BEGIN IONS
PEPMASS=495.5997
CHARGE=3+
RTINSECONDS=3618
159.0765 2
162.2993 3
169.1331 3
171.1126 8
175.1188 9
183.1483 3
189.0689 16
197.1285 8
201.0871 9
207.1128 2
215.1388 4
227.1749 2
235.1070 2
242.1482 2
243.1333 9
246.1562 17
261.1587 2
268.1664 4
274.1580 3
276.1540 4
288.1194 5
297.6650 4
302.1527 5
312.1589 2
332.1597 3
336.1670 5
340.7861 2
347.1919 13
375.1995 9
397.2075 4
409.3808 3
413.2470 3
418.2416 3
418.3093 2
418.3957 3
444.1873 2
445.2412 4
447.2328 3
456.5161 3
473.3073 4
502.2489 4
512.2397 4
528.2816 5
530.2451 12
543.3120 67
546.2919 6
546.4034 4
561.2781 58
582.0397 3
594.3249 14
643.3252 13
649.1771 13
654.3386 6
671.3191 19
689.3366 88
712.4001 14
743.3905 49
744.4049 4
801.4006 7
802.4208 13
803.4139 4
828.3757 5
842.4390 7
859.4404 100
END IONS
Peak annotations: 276.1540 [y(2) +EK]; 347.1919 [y(3) +A]; 543.3120 [y(5) +PV]; 743.3905 [y(7) +AE]; 243.1333 [b(2) +LE]; 530.2451 [b(5) +SAE]; 643.3252 [b(6) +I]; 654.3386 [y(6)-H2O]; 215.1388 [a(2)]; 502.2489 [a(5)]; 268.1664 [int PVA]; 288.1194 [int ESA]; 397.2075 [int VAEP]
Candidate sequences: {"LESAEIVAEPVAEK": "99%"}
PTMs: none
Precursor error: +0.2 ppm
Protein: Microtubule-associated protein 1B-like isoform X1 (LOC113066880, A0A6P6ME03)
Position in protein: 726-739
Measured neutral mass: 1483.777 Da

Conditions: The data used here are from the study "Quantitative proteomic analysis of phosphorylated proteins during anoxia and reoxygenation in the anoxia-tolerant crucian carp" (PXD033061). The sample analysed here came from Carassius carassius. Protein cleavage by trypsin. Measured on Q Exactive.